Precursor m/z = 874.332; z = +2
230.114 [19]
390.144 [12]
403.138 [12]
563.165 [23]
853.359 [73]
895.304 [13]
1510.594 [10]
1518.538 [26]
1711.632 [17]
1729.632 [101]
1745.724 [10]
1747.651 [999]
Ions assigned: 230.114 = y(2), 390.144 = y(3), 403.138 = b(3), 563.165 = b(4), 853.359 = y(8), 895.304 = b(8), 1518.538 = b(14), 1747.651 = p
Candidate peptides: {"C(cam)QNC(cam)GSSTPGHTAC(cam)PN": "probable"}
Elemental formula: C65H102N24O27S3 | Theoretical neutral mass: 1746.6508 Da | Share of listed intensity explained: 90% | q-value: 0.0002 | Species: Akkermansia muciniphila | Observed mass: 1746.649 Da | Order not shown by the fragments: C1-N3, G5-T8, P9-A13, P15-N16

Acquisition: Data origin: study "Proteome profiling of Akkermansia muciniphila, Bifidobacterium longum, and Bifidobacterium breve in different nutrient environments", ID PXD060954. The sample analysed here came from Akkermansia muciniphila ATCC BAA-835. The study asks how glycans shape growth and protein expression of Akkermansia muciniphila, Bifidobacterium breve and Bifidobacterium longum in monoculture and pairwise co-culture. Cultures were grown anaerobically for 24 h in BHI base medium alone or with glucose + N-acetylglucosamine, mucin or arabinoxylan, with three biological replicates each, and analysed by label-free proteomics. The sample: strain: ATCC BAA-835; treatment: monoculture; medium: BHI base medium; material: cell pellet; time: 24 h. Digestion: trypsin. Data were collected on timsTOF Pro.